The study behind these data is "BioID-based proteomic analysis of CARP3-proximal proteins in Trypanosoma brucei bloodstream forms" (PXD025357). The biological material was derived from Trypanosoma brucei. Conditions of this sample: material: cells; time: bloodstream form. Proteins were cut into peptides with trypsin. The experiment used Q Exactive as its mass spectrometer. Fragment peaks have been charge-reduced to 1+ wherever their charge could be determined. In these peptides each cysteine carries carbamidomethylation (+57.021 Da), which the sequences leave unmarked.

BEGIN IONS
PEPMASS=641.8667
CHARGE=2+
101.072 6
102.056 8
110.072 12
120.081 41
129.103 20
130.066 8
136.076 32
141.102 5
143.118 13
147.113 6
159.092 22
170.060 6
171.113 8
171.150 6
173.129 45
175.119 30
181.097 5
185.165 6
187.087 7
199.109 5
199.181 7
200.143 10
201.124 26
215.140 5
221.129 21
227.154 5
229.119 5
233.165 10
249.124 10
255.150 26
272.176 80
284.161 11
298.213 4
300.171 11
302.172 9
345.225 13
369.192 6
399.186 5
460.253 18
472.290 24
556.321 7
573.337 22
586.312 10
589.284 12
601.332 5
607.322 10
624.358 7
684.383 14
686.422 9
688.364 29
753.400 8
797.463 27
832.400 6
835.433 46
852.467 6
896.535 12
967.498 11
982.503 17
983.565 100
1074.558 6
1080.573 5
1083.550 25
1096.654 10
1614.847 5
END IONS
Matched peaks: 983.565 y9, 272.176 y2, 175.119 y1, 797.463 y7, 159.092 immonium W, 684.383 y6, 896.535 y8, 300.171 b2, 1096.654 y10, 556.321 y5, 369.192 b3-H2O, 101.072 immonium Q
Candidates:
- WISVLQNAVPR	secure
Chemical formula: C59H95N17O15
Calculated mass: 1281.7194 Da
Mass error: -0.4 ppm
Cleavages seen: 8 of 10
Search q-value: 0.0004
From protein: non-specific serine/threonine protein kinase (Tb04.24M18.60, Q580Q4)
Protein positions: 430-440
Taxon: Trypanosoma brucei
Precursor neutral mass: 1281.719 Da
Residues the ladder does not order: N7-V9